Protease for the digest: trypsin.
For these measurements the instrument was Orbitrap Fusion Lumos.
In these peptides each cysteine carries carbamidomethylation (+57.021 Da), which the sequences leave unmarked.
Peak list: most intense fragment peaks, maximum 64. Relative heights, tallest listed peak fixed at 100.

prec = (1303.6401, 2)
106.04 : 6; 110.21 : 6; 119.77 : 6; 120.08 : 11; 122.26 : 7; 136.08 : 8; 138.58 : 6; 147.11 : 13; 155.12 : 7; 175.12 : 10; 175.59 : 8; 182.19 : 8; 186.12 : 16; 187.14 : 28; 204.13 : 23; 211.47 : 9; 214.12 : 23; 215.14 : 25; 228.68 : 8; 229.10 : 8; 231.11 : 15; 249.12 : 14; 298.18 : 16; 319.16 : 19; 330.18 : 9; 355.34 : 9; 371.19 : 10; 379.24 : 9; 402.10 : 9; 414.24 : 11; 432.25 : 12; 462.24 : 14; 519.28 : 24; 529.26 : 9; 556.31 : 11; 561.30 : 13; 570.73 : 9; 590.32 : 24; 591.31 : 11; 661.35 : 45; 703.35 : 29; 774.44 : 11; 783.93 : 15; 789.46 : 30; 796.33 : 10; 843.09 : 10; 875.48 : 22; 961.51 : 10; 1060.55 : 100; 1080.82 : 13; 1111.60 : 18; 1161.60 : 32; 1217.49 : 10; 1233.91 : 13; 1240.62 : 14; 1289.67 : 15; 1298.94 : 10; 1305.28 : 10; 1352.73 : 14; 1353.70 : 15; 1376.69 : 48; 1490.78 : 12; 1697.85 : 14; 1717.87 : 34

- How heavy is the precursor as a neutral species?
  (m/z − 1.00728) × 2 = 2605.266 Da.

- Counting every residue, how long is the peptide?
  25 residues in total.

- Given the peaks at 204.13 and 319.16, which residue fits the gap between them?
  Gap of 115.03 observed, consistent with residue mass 115.03 for aspartate (D).

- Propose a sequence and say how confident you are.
  1. FTVNVSNFGTADIN[Deamidated]SYTLAASIDGK, probability 90%

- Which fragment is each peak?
  F immonium 120.08 | Y immonium 136.08 | y1 147.11 | y2-H2O 186.12 | y2 204.13 | b2-H2O 231.11 | b2 249.12 | y3 319.16 | b3-H2O 330.18 | y4-H2O 414.24 | y4 432.25 | b4 462.24 | y5 519.28 | b5 561.30 | y6 590.32 | y7 661.35 | y8 774.44 | y9 875.48 | y12 1240.62 | y13 1353.70 | y17 1697.85

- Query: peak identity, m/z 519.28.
  The ion at m/z 519.28 is y5, corresponding to the last 5 residues (SIDGK), charge 1+.